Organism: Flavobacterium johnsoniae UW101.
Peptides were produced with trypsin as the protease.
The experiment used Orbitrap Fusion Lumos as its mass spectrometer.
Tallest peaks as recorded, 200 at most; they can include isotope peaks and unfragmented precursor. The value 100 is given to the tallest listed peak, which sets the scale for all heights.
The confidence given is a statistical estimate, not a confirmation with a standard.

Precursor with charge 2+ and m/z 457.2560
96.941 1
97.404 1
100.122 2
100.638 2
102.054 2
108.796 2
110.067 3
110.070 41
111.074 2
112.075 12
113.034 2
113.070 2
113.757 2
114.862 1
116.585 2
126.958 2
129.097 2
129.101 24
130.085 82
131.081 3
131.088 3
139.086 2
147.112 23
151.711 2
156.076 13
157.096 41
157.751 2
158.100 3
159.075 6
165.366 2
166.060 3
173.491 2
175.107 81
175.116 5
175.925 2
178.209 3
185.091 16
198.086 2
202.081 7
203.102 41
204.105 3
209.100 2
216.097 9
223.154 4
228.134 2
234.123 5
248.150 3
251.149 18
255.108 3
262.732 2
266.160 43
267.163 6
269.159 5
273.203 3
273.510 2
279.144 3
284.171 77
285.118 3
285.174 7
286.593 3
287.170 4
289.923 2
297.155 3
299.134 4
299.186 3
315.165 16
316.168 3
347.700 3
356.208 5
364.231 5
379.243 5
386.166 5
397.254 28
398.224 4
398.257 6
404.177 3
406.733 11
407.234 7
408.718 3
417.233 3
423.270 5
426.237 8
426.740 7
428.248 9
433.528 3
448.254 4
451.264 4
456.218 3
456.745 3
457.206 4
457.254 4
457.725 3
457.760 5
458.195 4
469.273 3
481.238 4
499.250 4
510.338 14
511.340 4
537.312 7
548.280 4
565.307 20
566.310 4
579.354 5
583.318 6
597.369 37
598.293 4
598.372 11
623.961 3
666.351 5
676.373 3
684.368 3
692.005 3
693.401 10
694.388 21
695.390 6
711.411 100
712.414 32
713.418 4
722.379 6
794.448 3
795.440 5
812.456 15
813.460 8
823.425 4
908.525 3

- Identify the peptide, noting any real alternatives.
  1. TTNSLLHK [confident]

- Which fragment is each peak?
  H immonium 110.070, H immonium 13C 111.074, y1-H2O 129.101, y1-NH3 130.085, y1-NH3 13C 131.088, y1 147.112, a2 175.107, b2-H2O 185.091, TN-H2O internal 198.086, NS internal 202.081, b2 203.102, b2 13C 204.105, TN internal 216.097, LH-CO internal 223.154, LH internal 251.149, y2-H2O 266.160, y2-H2O 13C 267.163, y2 284.171, y2 13C 285.174, NSL-H2O internal 297.155, b3-H2O 299.134, y5++ 299.186, NSL internal 315.165, NSL internal 13C 316.168, y6-NH3++ 347.700, y6++ 356.208, LLH internal 364.231, y3-H2O 379.243, b4-H2O 386.166, y3 397.254, y7-NH3++ 398.224, y3 13C 398.257, b4 404.177, y7++ 406.733, y7++ 13C 407.234, NSLL internal 428.248, prec-H2O++ 448.254, SLLH internal 451.264, prec++ 457.254, b5-H2O 499.250, y4 510.338, y4 13C 511.340, y5-H2O 579.354, y5 597.369, y5 13C 598.372, y6-H2O 693.401, y6-NH3 694.388, y6-NH3 13C 695.390, y6 711.411, y6 13C 712.414, y6 13C2 713.418, y7-H2O 794.448, y7 812.456, y7 13C 813.460